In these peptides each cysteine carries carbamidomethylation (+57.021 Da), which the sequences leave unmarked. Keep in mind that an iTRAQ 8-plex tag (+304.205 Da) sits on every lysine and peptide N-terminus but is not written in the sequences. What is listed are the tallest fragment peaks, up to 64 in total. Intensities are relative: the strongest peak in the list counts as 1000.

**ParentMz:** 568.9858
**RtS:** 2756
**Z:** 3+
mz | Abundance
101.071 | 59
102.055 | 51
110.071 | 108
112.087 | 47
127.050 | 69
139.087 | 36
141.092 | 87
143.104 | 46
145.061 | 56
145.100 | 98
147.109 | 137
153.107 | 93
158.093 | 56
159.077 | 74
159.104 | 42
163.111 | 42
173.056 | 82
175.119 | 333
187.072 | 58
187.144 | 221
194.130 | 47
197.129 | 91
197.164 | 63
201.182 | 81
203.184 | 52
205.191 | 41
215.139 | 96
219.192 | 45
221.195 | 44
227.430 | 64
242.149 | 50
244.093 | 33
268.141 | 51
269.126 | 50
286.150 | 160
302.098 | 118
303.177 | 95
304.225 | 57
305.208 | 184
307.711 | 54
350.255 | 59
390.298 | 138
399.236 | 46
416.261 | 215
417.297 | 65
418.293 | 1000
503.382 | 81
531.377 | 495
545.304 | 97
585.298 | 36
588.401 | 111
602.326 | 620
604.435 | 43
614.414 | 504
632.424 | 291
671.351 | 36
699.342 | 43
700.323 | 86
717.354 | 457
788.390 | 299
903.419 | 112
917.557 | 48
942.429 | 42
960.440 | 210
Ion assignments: 418.29 [b1+], 602.33 [y5+], 614.41 [b3-H2O+], 531.38 [b2+], 717.35 [y6+], 175.12 [y1+], 788.39 [y7+], 632.42 [b3+], 187.14 [internal LT-CO], 416.26 [y3+], 960.44 [y9+], 286.15 [y2-NH3+], 390.30 [a1+], 302.10 [internal DAN[+0.9840]], 903.42 [y8+], 545.30 [y4+], 215.14 [internal LT], 303.18 [y2+], 197.13 [internal LT-H2O], 700.32 [y6-NH3+], 173.06 [internal GD], 503.38 [a2+], 159.08 [internal DA-CO], 101.07 [Imm-Q], 187.07 [internal DA], 145.06 [internal GD-CO], 158.09 [y1-NH3+], 102.06 [Imm-E], 242.15 [internal IQ], 917.56 [b6+], 112.09 [Imm-R-NH3], 399.24 [y3-NH3+], 699.34 [y6-H2O+], 604.44 [a3+], 942.43 [y9-H2O+], 585.30 [y5-NH3+], 244.09 [internal GDA]
Peptide call: LLTIGDAN[+0.9840]GEIQR (99%)
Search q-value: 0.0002; Precursor neutral mass: 1703.936 Da; Stretches of unproven order: none

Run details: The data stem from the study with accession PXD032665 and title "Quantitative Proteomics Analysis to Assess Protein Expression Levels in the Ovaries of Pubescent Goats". Sample origin: Capra hircus. The protease used was trypsin. Which instrument? Q Exactive HF.